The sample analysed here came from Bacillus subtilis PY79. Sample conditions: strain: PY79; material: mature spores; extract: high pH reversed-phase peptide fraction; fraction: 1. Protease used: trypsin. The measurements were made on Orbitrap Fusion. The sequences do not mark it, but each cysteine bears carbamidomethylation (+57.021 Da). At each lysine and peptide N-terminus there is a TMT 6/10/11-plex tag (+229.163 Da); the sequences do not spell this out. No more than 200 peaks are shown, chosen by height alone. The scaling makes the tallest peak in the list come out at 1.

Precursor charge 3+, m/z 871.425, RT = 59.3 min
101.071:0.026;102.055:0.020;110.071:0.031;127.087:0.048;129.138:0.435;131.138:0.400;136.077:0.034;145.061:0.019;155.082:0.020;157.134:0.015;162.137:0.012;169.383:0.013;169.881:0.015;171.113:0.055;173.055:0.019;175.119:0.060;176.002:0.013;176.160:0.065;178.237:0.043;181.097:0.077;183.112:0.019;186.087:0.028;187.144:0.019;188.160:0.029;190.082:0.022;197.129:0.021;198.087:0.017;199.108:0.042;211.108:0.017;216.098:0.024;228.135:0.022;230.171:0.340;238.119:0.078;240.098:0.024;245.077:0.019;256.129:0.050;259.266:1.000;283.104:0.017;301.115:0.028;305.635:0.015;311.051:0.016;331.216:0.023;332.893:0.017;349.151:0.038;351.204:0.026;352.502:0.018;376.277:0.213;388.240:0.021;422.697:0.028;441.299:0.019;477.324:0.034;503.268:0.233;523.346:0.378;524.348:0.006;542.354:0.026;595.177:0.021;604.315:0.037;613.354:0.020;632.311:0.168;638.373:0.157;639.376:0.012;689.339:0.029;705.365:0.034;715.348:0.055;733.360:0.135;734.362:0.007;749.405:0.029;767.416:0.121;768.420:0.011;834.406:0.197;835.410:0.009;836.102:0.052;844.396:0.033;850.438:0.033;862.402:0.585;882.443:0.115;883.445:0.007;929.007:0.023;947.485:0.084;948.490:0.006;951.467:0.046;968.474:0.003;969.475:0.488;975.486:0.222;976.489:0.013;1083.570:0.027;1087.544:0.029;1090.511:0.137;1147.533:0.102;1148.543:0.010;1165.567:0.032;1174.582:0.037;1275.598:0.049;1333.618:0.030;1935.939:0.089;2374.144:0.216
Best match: TGDETEIN(+0.98)GQGPTISDEDFK
P(correct): 99%
Modifications: deamidation on N8
Theoretical neutral mass: 2611.2543 Da
Explained intensity: 69%
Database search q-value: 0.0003
Protein match: 1-phosphofructokinase (fruK, O31714)
Species: Bacillus subtilis
Order not shown by the fragments: G11-I14
Labelled peaks:
101.071  imm. Q
102.055  imm. E
127.087  internal-GP-CO
129.138  reporter
131.138  reporter
145.061  internal-GD-CO
155.082  internal-GP
171.113  internal-PT-CO
173.055  internal-GD
181.097  internal-PT-H2O
186.087  internal-GQ
199.108  internal-PT
230.171  tag ion
238.119  internal-GPT-H2O
245.077  internal-DE
256.129  internal-GPT
301.115  internal-N(+0.98)GQ
331.216  b1
376.277  y1
388.240  b2
503.268  b3
523.346  y2
524.348  y2 M+1
604.315  a4
632.311  b4
638.373  y3
639.376  y3 M+1
705.365  a5
715.348  b5-H2O
733.360  b5
734.362  b5 M+1
749.405  y4-H2O
767.416  y4
768.420  y4 M+1
834.406  a6
835.410  a6 M+1
844.396  b6-H2O
862.402  b6
882.443  y5
883.445  y5 M+1
947.485  a7
948.490  a7 M+1
951.467  y6-H2O
969.475  y6
975.486  b7
976.489  b7 M+1
1090.511  b8
1147.533  b9
1148.543  b9 M+1
1275.598  b10